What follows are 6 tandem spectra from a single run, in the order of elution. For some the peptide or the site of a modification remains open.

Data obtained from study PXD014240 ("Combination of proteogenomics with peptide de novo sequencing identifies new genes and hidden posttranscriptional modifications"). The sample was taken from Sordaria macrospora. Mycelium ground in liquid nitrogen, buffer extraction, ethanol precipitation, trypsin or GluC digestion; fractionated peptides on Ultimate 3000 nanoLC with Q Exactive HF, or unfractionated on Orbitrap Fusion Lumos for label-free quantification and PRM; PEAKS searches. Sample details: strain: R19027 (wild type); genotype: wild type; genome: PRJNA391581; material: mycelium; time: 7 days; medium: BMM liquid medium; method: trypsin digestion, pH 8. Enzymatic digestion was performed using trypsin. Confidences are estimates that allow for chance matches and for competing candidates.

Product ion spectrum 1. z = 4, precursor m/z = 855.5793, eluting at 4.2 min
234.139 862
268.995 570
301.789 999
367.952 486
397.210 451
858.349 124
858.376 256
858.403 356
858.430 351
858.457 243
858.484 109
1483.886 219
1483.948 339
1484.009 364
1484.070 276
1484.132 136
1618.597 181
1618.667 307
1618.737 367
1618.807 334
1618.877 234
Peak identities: none made
Possible identities: unknown
Neutral mass: 3418.288 Da

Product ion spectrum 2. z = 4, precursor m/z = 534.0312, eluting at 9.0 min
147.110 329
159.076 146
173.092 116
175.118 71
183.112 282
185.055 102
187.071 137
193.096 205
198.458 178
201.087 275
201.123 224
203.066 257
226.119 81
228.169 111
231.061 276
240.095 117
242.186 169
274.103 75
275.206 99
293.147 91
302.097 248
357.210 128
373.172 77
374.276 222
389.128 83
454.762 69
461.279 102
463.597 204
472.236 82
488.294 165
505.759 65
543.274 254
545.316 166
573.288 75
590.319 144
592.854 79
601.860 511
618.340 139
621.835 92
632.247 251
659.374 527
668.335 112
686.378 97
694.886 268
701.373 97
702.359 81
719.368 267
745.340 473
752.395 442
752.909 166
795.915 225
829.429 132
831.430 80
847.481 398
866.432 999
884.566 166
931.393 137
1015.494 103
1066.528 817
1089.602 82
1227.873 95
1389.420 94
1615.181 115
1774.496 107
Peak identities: none made
Possible identities: no confident match
Neutral mass: 2132.096 Da

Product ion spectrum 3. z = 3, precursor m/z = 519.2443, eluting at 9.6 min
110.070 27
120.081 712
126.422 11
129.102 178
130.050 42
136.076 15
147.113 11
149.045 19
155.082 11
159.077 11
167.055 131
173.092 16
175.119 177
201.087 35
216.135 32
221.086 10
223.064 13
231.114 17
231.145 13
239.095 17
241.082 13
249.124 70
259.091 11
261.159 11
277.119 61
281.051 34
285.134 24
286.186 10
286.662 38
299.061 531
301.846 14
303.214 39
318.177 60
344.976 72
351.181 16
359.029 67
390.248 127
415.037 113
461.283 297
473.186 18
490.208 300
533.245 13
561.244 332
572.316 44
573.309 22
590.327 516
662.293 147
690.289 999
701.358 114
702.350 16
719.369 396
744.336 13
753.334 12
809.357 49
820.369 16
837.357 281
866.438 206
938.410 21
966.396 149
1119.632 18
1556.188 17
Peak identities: none made
Possible identities: no peptide assigned
Neutral mass: 1554.711 Da

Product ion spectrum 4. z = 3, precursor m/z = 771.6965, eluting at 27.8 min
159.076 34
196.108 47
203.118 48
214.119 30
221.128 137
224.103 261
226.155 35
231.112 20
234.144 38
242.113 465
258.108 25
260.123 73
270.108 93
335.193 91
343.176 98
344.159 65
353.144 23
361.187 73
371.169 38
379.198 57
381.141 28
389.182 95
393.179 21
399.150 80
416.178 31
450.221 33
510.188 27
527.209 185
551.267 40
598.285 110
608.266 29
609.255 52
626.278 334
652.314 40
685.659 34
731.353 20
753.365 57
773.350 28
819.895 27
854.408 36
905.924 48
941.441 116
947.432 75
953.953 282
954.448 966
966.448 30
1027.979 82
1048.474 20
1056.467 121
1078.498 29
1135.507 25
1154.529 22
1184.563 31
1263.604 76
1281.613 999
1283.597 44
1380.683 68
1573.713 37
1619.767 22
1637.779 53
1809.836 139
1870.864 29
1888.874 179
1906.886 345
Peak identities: none made
Possible identities: no reliable match
Neutral mass: 2312.068 Da

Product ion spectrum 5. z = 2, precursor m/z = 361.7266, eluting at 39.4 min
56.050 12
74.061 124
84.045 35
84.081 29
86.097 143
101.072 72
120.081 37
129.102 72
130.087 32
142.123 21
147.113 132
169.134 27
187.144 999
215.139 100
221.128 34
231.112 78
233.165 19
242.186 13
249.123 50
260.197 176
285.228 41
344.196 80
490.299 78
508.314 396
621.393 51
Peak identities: none made
Possible identities: no peptide assigned
Neutral mass: 721.439 Da

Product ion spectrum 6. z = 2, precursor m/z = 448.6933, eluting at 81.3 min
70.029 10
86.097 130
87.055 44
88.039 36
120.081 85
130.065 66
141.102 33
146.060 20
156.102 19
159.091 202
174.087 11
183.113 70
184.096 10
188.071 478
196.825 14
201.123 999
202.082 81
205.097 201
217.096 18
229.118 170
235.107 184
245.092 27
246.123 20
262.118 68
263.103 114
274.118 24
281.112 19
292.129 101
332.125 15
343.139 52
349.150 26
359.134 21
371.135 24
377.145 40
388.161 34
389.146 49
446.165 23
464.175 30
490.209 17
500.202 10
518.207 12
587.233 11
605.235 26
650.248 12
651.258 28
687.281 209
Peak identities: none made
Possible identities: unidentified
Neutral mass: 895.372 Da